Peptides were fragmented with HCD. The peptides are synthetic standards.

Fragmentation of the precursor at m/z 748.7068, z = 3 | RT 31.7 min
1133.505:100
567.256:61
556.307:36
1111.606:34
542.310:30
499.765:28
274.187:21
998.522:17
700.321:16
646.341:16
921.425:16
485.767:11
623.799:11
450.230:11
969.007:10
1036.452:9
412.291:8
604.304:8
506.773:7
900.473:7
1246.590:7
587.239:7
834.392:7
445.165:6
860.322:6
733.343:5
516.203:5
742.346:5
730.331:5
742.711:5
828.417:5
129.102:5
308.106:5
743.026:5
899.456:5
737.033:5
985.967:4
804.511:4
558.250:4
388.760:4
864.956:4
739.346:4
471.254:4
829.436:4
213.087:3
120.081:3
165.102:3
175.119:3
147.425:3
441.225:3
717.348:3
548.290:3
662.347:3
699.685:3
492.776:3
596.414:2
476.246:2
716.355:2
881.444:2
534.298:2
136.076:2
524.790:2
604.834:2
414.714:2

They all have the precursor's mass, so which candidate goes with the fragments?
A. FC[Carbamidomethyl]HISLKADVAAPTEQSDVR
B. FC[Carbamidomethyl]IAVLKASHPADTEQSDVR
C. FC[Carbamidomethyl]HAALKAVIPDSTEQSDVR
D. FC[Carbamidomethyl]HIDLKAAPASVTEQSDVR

The peptide is FC[Carbamidomethyl]HAALKAVIPDSTEQSDVR (C). Looking at matched b and y ions, we get 12 for A, 9 for B, 32 for C and 12 for D.

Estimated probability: 99%
Fragment annotation: [(1133.505, "y10+"), (567.256, "y10++"), (556.307, "b10++"), (1111.606, "b10+"), (499.765, "b9++"), (274.187, "y2+"), (998.522, "b9+"), (700.321, "b6+"), (646.341, "y18+++"), (921.425, "y8+"), (623.799, "y11++"), (450.230, "b8++"), (969.007, "y18++"), (1036.452, "y9+"), (412.291, "internal LKAV"), (604.304, "y5+"), (900.473, "y17++"), (1246.590, "y11+"), (587.239, "b5+"), (834.392, "y7+"), (445.165, "b3+"), (733.343, "y6+"), (516.203, "b4+"), (828.417, "b7+"), (308.106, "b2+"), (743.026, "prec-NH3+++"), (899.456, "b8+"), (985.967, "b18++"), (558.250, "y10-H2O++"), (864.956, "y16++"), (829.436, "y15++"), (213.087, "internal PD"), (120.081, "F immonium"), (175.119, "y1+"), (441.225, "b8-H2O++"), (662.347, "b12++"), (699.685, "y19+++"), (476.246, "y4+"), (881.444, "b8-H2O+"), (604.834, "b11++"), (414.714, "b7++")]